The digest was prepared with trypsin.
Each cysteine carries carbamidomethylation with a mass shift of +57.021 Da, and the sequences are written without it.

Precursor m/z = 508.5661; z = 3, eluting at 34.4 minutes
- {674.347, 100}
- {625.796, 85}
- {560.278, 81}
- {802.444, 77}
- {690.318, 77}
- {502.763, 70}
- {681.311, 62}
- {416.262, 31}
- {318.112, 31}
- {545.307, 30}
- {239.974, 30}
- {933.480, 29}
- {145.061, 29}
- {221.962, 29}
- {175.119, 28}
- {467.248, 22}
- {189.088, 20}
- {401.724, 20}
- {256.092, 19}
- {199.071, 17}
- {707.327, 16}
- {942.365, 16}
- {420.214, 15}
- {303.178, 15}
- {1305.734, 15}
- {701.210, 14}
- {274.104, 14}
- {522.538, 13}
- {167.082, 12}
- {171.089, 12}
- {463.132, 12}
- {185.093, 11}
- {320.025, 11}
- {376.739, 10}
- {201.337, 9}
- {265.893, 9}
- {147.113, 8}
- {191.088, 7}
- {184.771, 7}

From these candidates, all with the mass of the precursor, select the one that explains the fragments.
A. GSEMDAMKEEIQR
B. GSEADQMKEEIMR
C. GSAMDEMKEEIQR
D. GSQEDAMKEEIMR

A

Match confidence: 99%
Fragment ions:
  145.06 b2
  175.12 y1
  256.09 b3-H2O
  274.10 b3
  303.18 y2
  318.11 MDA internal
  401.72 y6++
  416.26 y3
  467.25 y7++
  502.76 y8++
  545.31 y4
  560.28 y9++
  625.80 y10++
  674.35 y5
  681.31 y11-H2O++
  690.32 y11++
  802.44 y6
  933.48 y7